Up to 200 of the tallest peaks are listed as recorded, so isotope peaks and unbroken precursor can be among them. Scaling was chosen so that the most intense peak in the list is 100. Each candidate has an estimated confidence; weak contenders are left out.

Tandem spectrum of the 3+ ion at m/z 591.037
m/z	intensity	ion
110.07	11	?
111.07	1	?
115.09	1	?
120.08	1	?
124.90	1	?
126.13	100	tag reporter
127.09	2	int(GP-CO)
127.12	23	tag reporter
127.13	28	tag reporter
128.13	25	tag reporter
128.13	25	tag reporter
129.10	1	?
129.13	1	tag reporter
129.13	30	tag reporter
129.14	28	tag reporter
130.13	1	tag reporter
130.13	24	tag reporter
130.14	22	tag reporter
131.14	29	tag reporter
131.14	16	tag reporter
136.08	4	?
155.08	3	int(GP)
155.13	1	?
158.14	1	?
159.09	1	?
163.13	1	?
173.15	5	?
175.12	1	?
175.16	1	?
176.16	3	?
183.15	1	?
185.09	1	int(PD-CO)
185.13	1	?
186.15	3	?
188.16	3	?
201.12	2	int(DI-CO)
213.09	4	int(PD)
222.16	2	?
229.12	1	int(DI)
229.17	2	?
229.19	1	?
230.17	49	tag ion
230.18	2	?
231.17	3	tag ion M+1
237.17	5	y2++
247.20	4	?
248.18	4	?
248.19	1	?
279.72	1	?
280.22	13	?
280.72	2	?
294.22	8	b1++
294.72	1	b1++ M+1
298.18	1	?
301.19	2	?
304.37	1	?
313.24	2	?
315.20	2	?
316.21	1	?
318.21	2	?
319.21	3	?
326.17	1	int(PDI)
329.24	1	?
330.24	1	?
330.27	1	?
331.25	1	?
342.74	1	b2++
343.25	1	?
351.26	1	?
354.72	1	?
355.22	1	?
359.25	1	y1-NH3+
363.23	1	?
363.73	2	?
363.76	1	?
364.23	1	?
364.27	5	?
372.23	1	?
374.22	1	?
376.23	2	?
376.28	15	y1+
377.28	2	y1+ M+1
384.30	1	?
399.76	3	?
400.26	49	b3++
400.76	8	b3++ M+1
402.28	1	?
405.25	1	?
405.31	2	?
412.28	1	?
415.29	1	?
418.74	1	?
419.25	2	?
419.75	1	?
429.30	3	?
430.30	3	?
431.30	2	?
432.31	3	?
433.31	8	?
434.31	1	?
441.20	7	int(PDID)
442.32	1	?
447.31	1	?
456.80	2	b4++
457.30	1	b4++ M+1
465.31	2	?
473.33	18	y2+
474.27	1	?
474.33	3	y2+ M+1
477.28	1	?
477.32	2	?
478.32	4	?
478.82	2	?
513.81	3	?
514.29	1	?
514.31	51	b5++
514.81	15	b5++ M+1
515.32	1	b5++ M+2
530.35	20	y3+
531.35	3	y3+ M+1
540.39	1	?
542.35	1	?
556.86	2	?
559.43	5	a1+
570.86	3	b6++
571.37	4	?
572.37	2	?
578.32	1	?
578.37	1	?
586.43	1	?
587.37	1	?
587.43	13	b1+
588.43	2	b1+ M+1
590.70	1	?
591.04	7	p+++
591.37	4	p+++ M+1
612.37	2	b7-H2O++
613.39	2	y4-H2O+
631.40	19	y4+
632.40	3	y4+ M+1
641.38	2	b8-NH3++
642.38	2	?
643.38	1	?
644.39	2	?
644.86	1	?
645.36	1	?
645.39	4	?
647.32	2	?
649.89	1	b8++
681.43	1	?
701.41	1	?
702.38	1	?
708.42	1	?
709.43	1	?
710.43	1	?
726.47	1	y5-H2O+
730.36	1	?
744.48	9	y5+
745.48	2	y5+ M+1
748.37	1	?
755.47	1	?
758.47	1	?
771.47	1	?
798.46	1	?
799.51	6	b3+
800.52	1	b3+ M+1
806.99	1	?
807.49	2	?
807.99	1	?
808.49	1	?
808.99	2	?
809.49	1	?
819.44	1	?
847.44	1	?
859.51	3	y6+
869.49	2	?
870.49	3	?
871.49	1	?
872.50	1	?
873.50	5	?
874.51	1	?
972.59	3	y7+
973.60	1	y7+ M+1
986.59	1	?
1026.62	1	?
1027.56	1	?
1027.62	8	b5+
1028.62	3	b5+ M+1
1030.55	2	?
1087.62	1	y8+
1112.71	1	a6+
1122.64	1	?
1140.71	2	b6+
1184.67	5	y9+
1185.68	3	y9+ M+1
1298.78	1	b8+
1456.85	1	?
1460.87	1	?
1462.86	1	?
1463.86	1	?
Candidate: (tmt)-K(tmt)PDIDITGPK(tmt) (confidence 99%)
Elemental formula: C72[13C]12H142N15[15N]3O22 | Cleavages seen: 9 of 9 | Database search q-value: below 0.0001 | Source protein: Neuroblast differentiation-associated protein AHNAK (AHNAK, Q09666) | Species: Homo sapiens | Observed mass: 1770.089 Da | Order not fixed by the main ion series: none

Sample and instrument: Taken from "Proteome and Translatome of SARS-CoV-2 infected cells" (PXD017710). Origin (species): Homo sapiens. Conditions of this sample: run type: fraction series; material: cells; fraction: 6. Proteins were subjected to digestion with trypsin. The fragmentation method was HCD, and the measurements were made on Q Exactive HF.